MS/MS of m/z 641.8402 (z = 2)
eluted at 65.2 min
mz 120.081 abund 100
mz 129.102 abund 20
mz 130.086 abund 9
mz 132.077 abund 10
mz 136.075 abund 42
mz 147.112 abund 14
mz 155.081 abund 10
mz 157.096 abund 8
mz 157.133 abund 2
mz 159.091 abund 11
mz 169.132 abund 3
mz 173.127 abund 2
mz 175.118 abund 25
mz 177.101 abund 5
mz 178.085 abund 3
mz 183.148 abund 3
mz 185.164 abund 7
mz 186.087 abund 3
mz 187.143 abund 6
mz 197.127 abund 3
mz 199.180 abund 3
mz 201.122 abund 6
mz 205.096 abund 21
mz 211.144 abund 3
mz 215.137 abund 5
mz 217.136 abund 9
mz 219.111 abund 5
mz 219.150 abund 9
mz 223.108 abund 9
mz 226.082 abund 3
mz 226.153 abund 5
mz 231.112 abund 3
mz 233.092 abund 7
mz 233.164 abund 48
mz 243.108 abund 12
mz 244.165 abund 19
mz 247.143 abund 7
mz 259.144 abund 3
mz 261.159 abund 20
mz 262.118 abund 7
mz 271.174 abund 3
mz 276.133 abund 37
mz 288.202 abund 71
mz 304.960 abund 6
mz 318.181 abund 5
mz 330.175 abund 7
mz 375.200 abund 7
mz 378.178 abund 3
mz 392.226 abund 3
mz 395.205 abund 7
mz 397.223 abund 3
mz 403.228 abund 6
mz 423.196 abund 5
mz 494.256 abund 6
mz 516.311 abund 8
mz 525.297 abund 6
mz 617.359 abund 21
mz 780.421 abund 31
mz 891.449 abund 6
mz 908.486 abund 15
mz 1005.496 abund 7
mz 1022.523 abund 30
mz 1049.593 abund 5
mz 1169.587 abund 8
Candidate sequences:
#1 IFNQYTLDLR 99%
Mods: none
Elemental formula: C59H91N15O17
Matched intensity: 61%
Bond coverage: 9 of 9
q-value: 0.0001
From protein: SMC5-SMC6 complex localization factor protein 2 (Slf2, Q6P9P0)
Location: 858-867
Stretches of unproven order: none
Identified fragments:
ion	m/z
immonium F	120.081
immonium Y	136.075
y1	175.118
int. TL-CO	187.143
int. TL-H2O	197.127
int. TL	215.137
a2	233.164
int. NQ	243.108
b2	261.159
int. FN	262.118
y2-NH3	271.174
y2	288.202
b3	375.200
y3	403.228
y4	516.311
y5	617.359
y6	780.421
y7-NH3	891.449
y7	908.486
y8-NH3	1005.496
y8	1022.523
y9	1169.587

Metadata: Sampled organism(s): Mus musculus. Sample details: material: male germ cells; fraction: fraction 5. For digestion, trypsin was used. Instrument used: Q Exactive HF. Fragmentation used: HCD.